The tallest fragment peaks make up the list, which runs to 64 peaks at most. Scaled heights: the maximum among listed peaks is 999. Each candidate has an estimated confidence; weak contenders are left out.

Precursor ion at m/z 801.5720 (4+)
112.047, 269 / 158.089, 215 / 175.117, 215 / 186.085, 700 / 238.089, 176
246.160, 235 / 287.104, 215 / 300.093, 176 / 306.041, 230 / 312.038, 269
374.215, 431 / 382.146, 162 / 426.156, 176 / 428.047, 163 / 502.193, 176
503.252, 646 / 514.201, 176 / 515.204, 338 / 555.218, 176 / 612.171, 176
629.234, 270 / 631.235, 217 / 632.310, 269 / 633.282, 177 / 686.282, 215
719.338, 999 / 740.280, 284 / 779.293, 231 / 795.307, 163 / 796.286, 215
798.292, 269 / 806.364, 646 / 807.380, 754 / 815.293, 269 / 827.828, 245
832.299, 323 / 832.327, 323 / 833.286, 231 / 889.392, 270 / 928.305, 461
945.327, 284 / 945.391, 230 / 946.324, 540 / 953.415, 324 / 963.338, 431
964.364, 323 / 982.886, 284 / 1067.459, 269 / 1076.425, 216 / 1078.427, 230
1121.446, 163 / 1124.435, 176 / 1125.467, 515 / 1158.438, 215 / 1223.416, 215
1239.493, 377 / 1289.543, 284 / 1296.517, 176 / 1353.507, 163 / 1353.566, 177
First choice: NASNDGSEGMLGAGTGMDANGGN(+0.98)GNM(+15.99)SSEEQAR (confidence 0.65); NASNDGSEGMLGAGTGMDANGGNGN(+0.98)M(+15.99)SSEEQAR (confidence 0.30); NASNDGSEGMLGAGTGMDAN(+0.98)GGNGNM(+15.99)SSEEQAR (confidence 0.05)
Source protein: Peptidoglycan-associated lipoprotein (pal, P0A913)
Position in protein: 27-59
Taxon: Escherichia coli
What each peak is for the leading candidate:
175.117 y1
246.160 y2
374.215 y3
503.252 y4
632.310 y5
719.338 y6
806.364 y7
953.415 y8
1067.459 y9
1239.493 y11
1296.517 y12
1353.507 y13
186.085 b2
502.193 b5
832.299 b9
963.338 b10
1076.425 b11
1289.543 y13-CH4SO
815.293 b9-NH3
945.327 b10-H2O
946.324 b10-NH3

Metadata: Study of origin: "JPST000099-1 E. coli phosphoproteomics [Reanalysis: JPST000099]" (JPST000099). The sample analysed here came from Escherichia coli. Experimental condition: extract: phosphopeptide enrichment. Enzyme used for proteolysis: trypsin. Acquisition was done on TripleTOF 5600.